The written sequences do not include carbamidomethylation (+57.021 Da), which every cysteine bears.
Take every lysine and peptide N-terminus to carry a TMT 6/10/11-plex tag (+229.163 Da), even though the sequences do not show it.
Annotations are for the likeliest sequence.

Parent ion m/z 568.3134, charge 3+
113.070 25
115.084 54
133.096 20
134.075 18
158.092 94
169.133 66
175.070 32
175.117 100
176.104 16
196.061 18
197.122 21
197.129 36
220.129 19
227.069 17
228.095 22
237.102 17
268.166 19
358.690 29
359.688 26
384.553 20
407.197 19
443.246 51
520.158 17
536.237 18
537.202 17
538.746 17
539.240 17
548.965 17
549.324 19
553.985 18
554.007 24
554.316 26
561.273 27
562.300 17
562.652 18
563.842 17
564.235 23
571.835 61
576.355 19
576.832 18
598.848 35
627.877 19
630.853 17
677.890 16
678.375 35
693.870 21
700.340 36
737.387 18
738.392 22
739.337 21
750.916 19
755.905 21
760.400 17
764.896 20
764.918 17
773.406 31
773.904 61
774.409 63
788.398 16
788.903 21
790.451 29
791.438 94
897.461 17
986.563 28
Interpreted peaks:
y1-NH3 158.092
y1 175.117
int. PVA 268.166
b3 561.273
precursor-H2O(3+) 562.300
y11(2+) 571.835
b9(2+) 598.848
b11(2+) 677.890
y13(2+) 693.870
b4-NH3 700.340
b13-H2O(2+) 755.905
b13(2+) 764.918
y8-NH3 773.406
y8 790.451
y10 986.563
Leading candidate: SEDRPVALVTGSSR
Match confidence: 98%
Modifications: only the fixed ones | Chemical formula: C68[13C]4H124N21[15N]O25 | Calculated monoisotopic mass: 1701.9213 Da | Mass error: -1.7 ppm | Matched intensity: 30% | Bonds covered: 7 of 13 | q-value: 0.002 | From protein: 3-oxoacyl-[acyl-carrier-protein] reductase (HaLaN_12876, A0A699Z1P2) | Peptide ends: one end was not made by the enzyme | Order not fixed by the main ion series: E2-D3, P5-V6, A7-V9, T10-G11

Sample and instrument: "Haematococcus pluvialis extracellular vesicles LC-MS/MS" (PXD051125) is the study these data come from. Experimental condition: organism: Haematococcus pluvialis; material: extracellular vesicles from culture medium; treatment: high light (350 µmol/m2/s) and sodium acetate (45 mM) stress; extract: exosome protein extraction kit, tryptic peptides; method: TMT labelling, HPLC fractionation, LC-MS/MS. Protein cleavage by trypsin.